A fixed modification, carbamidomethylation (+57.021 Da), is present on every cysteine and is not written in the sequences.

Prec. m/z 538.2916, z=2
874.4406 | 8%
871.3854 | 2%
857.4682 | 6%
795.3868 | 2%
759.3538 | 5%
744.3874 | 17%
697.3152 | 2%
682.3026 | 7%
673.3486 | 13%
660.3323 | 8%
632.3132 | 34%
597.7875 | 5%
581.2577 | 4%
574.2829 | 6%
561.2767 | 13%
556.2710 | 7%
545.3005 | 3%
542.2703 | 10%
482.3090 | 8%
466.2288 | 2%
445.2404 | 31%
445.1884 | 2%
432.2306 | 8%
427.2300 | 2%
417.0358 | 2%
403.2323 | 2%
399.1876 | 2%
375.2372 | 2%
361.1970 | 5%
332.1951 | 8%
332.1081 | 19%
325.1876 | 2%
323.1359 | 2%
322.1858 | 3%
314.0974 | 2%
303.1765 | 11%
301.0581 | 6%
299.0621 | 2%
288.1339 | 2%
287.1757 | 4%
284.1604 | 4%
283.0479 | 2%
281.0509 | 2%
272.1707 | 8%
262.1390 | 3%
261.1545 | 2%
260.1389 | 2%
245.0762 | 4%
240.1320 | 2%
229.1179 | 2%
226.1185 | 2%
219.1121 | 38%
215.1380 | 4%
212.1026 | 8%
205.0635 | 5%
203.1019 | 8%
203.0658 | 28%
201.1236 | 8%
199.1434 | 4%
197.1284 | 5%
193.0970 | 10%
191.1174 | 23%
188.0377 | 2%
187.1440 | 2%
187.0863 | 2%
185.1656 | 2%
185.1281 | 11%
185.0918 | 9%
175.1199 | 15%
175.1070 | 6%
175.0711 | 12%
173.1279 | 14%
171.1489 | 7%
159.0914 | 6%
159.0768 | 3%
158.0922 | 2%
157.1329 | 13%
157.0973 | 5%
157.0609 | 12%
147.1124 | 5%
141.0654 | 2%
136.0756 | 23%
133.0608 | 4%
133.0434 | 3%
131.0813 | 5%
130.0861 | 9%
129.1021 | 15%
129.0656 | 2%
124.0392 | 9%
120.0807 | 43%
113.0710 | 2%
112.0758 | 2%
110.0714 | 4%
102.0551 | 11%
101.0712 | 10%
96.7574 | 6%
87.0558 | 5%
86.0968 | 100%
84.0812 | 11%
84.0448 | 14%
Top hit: FAIAVEPSNK
Estimated probability: 0.99
Mods: none
Calculated mass: 1074.5710 Da
Precursor error: -2.1 ppm
Explained intensity: 43%
Bond coverage: 7 of 9
Matched peaks: 86.0968 = imm L/I; 120.0807 = imm F; 219.1121 = b(2); 445.2404 = y(4); 191.1174 = a(2); 744.3874 = y(7); 129.1021 = y(1)-18; 84.0448 = imm E-18; 673.3486 = y(6); 84.0812 = imm K-17; 102.0551 = imm E; 130.0861 = y(1)-17; 332.1951 = b(3); 556.2710 = y(5)-18; 574.2829 = y(5); 857.4682 = y(8); 147.1124 = y(1); 87.0558 = imm N; 261.1545 = y(2); 403.2323 = b(4); 427.2300 = y(4)-18; 375.2372 = a(4)
Probable second peptide in the scan: SDELAEAWR (2+), giving 175.1199 = y(1); 203.0658 = b(2); 332.1081 = b(3); 361.1970 = y(2); 432.2306 = y(3); 445.1884 = b(4); 561.2767 = y(4); 632.3132 = y(5); 874.4406 = y(7)

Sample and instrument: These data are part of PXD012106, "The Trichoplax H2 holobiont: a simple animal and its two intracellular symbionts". Sample organism: Trichoplax sp. H2. Metaproteomics of whole Trichoplax H2 animals hosting two intracellular bacterial symbionts. Pooled samples of 10 or 30 individuals were analysed to characterise symbiont physiology. No experimental contrast between conditions is designed. The proteins underwent trypsin digestion. Setup: Q Exactive, HCD.